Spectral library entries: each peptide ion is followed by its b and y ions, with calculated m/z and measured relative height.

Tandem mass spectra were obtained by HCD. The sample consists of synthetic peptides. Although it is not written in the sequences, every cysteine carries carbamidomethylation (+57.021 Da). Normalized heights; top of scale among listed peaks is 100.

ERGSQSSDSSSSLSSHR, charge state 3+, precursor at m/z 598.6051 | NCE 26
175.119(10) [y1]
243.625(7) [y4++]
300.167(9) [y5++]
312.178(9) [y2]
323.151(3) [b6++]
343.683(18) [y6++]
366.667(3) [b7++]
387.199(24) [y7++]
399.210(19) [y3]
424.181(20) [b8++]
430.715(20) [y8++]
467.697(25) [b9++]
474.231(31) [y9++]
486.242(100) [y4]
511.213(7) [b10++]
531.744(10) [y10++]
554.729(2) [b11++]
558.263(18) [b5]
575.260(10) [y11++]
618.776(6) [y12++]
645.295(13) [b6]
686.358(50) [y6]
698.303(6) [b14++]
732.327(14) [b7]
754.832(4) [y15++]
773.390(53) [y7]
810.348(9) [b16++]
847.354(29) [b8]
860.422(31) [y8]
934.386(16) [b9]
947.454(12) [y9]
1021.418(16) [b10]
1062.481(7) [y10]
1108.450(10) [b11]
1195.482(10) [b12]

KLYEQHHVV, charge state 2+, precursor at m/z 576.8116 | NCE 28
217.155(12) [y2]
242.186(11) [b2]
354.214(26) [y3]
456.222(15) [y7++]
468.738(96) [b7++]
491.272(8) [y4]
512.764(15) [y8++]
518.272(100) [b8++]
748.374(11) [y6]
799.410(53) [b6]
911.437(60) [y7]
936.469(29) [b7]
1024.521(32) [y8]

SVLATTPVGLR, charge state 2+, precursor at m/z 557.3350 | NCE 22
175.119(3) [y1]
187.108(62) [b2]
271.176(2) [y5++]
288.203(1) [y2]
300.192(59) [b3]
321.700(1) [y6++]
345.224(4) [y3]
371.229(38) [b4]
372.224(7) [y7++]
407.743(1) [y8++]
444.293(2) [y4]
464.285(69) [y9++]
472.277(12) [b5]
513.819(1) [y10++]
541.346(68) [y5]
573.324(7) [b6]
642.393(45) [y6]
743.441(100) [y7]
769.445(1) [b8]
814.478(85) [y8]
927.562(61) [y9]

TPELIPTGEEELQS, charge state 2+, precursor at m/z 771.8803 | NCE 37
106.050(9) [y1]
199.108(37) [b2]
234.108(22) [y2]
328.150(66) [b3]
441.234(100) [b4]
554.318(55) [b5]
651.371(3) [b6]
752.419(3) [b7]
809.440(6) [b8]
938.483(10) [b9]
989.442(3) [y9]
1067.526(8) [b10]
1196.568(7) [b11]

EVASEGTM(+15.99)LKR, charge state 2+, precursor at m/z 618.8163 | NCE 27
175.119(19) [y1]
229.118(43) [b2]
300.155(16) [b3]
303.214(7) [y2]
361.205(4) [y6++]
387.187(6) [b4]
416.298(5) [y3]
425.726(5) [y7++]
469.242(33) [y8++]
504.761(100) [y9++]
516.230(4) [b5]
554.295(20) [y10++]
563.333(5) [y4]
664.381(6) [y5]
674.299(1) [b7]
721.403(47) [y6]
821.335(1) [b8]
850.445(22) [y7]
934.419(1) [b9]
937.477(36) [y8]
1008.514(55) [y9]
1062.514(2) [b10]

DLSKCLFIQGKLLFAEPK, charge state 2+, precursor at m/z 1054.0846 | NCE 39
147.113(26) [y1]
229.118(20) [b2]
244.166(100) [y2]
316.150(7) [b3]
373.208(3) [y3]
444.245(10) [y4]
591.314(16) [y5]
604.276(27) [b5]
704.398(10) [y6]
717.360(11) [b6]
817.482(5) [y7]
864.428(10) [b7]
977.512(5) [b8]
1002.598(9) [y9]
1105.571(3) [b9]
1130.657(6) [y10]
1162.593(3) [b10]

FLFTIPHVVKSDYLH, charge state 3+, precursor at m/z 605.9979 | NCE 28
156.077(30) [y1]
261.160(40) [b2]
269.161(4) [y2]
381.693(1) [y6++]
408.228(3) [b3]
431.227(1) [y7++]
432.224(3) [y3]
480.761(1) [y8++]
509.276(2) [b4]
547.251(1) [y4]
549.291(6) [y9++]
597.817(82) [y10++]
634.283(3) [y5]
654.359(13) [y11++]
704.883(23) [y12++]
762.378(3) [y6]
778.417(100) [y13++]
834.959(9) [y14++]
856.472(1) [b7]
861.446(6) [y7]
960.515(4) [y8]
1097.574(1) [y9]
1194.627(8) [y10]

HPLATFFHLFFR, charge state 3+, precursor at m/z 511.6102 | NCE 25
175.119(4) [y1]
235.119(20) [b2]
360.203(18) [y5++]
407.716(2) [b7++]
433.737(10) [y6++]
469.256(25) [y3]
476.245(23) [b8++]
507.271(4) [y7++]
532.787(7) [b9++]
557.795(8) [y8++]
582.340(38) [y4]
593.314(18) [y9++]
606.322(2) [b10++]
649.856(32) [y10++]
667.356(9) [b6]
698.382(100) [y11++]
719.399(16) [y5]
814.425(16) [b7]
866.467(8) [y6]
1013.536(7) [y7]
1114.583(5) [y8]
1185.620(6) [y9]

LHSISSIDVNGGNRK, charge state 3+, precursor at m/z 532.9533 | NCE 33
147.113(100) [y1]
251.150(70) [b2]
323.175(19) [y6++]
338.182(15) [b3]
372.709(11) [y7++]
451.266(8) [b4]
474.278(8) [y4]
486.765(6) [y9++]
531.300(47) [y5]
573.797(9) [y11++]
625.330(17) [b6]
630.339(9) [y12++]
645.343(65) [y6]
673.855(36) [y13++]
744.411(14) [y7]
853.441(32) [b8]
859.438(27) [y8]
1146.586(8) [y11]

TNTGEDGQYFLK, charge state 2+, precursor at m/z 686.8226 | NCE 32
147.113(33) [y1]
216.098(100) [b2]
260.197(33) [y2]
317.146(16) [b3]
374.167(2) [b4]
407.265(34) [y3]
503.210(1) [b5]
528.753(1) [y9++]
570.329(24) [y4]
579.277(3) [y10++]
618.237(1) [b6]
636.299(1) [y11++]
675.258(1) [b7]
698.387(4) [y5]
755.409(39) [y6]
803.317(1) [b8]
870.436(44) [y7]
966.380(1) [b9]
999.478(18) [y8]
1056.500(50) [y9]
1157.547(44) [y10]
1271.590(1) [y11]

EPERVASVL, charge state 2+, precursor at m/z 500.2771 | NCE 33
132.102(100) [y1]
227.103(1) [b2]
231.170(27) [y2]
318.202(1) [y3]
385.196(1) [b7++]
389.239(1) [y4]
435.756(3) [y8++]
512.246(3) [b4]
611.315(2) [b5]
644.409(5) [y6]
682.352(7) [b6]
769.384(35) [b7]
773.452(7) [y7]
868.452(19) [b8]
870.504(4) [y8]

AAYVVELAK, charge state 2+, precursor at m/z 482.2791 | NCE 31
143.081(20) [b2]
147.113(35) [y1]
218.150(15) [y2]
306.145(14) [b3]
331.234(15) [y3]
405.213(4) [b4]
411.242(3) [y7++]
460.277(16) [y4]
559.345(100) [y5]
658.413(65) [y6]
817.445(17) [b8]
821.477(56) [y7]
892.514(9) [y8]

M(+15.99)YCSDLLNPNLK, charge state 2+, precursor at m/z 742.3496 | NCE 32
147.113(7) [y1]
260.197(10) [y2]
311.106(28) [b2]
374.240(7) [y3]
471.137(24) [b3]
471.293(100) [y4]
558.169(1) [b4]
585.336(36) [y5]
587.300(1) [y10++]
673.196(8) [b5]
698.420(19) [y6]
786.280(5) [b6]
811.504(14) [y7]
899.364(3) [b7]
926.531(11) [y8]
1013.563(32) [y9]
1173.593(31) [y10]
1336.657(5) [y11]